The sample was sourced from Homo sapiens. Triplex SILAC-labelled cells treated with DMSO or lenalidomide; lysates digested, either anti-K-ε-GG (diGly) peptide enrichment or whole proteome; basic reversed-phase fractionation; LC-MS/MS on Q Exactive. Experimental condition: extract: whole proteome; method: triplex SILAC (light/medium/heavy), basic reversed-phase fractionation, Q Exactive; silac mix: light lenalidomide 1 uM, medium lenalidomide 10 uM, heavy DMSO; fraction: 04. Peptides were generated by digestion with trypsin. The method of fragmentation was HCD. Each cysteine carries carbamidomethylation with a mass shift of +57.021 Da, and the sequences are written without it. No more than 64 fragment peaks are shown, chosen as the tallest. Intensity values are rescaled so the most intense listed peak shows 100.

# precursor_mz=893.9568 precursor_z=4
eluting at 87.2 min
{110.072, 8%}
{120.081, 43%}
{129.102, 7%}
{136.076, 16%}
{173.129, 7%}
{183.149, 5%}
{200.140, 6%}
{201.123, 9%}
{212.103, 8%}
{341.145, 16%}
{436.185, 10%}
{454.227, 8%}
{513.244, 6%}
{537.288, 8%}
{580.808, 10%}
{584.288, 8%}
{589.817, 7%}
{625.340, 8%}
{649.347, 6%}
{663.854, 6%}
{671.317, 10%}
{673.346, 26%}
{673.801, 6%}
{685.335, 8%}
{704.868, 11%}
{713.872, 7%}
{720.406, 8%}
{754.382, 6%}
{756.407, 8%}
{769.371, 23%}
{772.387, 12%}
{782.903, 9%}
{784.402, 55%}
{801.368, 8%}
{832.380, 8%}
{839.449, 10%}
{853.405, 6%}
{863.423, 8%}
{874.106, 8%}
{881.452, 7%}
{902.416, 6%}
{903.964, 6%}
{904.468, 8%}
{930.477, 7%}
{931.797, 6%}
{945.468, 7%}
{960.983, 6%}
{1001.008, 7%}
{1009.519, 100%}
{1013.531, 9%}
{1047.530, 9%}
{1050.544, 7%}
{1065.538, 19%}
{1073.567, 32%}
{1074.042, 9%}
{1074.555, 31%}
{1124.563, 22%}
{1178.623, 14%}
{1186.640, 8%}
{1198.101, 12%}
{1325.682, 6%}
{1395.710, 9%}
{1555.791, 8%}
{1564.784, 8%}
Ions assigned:
1009.52,y17++
784.40,b7+
120.08,imm(F)
1073.57,y9+
673.35,y17+++
1124.56,y19++
1065.54,b10+
341.15,internal EPN
136.08,imm(Y)
1178.62,b11+
1198.10,y20++
704.87,b13-H2O++
436.19,y3+
839.45,y14++
580.81,b11-H2O++
1047.53,b10-H2O+
782.90,y13++
201.12,b2+
1013.53,b27+++
1074.04,y18++
1555.79,b14+
454.23,internal PNEI
685.34,b6+
212.10,internal PN
720.41,b7-CH4SO+
863.42,y7+
756.41,a7+
537.29,y9++
1186.64,y10+
904.47,y15++ isotope
110.07,imm(H)
1564.78,y13+
1001.01,y17-NH3++
930.48,y24+++
173.13,a2+
713.87,b13++
589.82,b11++
881.45,b8+
129.10,y1-H2O+
1325.68,b12+
960.98,y16++
903.96,y15++
Top hit: ISSLM[Oxidation]HVPPSLFTEPNEISQYLPIKEAVCEK
Conf.: confident
Formula: C160H254N38O50S2
Mass error: +1.1 ppm
From protein: TIP41-like protein (TIPRL, O75663)